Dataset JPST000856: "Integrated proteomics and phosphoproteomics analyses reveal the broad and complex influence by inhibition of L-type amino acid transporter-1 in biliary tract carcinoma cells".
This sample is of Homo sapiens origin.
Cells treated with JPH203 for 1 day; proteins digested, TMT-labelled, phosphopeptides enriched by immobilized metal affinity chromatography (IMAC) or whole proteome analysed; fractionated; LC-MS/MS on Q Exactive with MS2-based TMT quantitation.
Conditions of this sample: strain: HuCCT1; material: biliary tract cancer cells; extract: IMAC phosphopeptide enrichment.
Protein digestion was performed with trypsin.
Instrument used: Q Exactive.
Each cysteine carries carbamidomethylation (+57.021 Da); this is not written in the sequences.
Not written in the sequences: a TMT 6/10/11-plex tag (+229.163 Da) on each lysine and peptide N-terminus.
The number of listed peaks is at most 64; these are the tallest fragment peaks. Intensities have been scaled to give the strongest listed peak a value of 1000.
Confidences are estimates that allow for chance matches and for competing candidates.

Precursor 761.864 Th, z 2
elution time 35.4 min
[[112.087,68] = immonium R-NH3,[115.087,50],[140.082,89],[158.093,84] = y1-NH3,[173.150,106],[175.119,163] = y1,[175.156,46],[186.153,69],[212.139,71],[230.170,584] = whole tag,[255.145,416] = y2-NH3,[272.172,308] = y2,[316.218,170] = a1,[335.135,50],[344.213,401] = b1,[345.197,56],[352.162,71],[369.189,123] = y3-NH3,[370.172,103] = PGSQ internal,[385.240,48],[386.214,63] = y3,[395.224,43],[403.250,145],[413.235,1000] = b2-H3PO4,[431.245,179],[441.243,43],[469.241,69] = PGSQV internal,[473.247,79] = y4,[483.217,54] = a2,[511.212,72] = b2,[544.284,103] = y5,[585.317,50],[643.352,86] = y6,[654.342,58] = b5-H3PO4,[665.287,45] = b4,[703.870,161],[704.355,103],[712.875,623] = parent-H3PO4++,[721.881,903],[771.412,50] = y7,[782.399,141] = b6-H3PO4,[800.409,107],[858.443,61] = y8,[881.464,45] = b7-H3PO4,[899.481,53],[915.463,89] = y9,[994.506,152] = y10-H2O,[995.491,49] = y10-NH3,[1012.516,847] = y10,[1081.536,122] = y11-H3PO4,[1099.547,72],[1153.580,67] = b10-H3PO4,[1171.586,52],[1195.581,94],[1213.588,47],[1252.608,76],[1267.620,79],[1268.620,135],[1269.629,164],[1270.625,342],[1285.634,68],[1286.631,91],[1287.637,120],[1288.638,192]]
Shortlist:
  NS(+79.97)PGSQVASNPR (prob. 99%)
Modified residues: phosphorylation on S2 | Elemental formula: C56[13C]4H101N19[15N]O24P | Monoisotopic mass: 1521.7140 Da | Explained intensity: 61% | Bond coverage: 11 of 11 | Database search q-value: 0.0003 | Taxon: Homo sapiens | Neutral mass: 1521.713 Da | Residues whose order the peaks leave open: none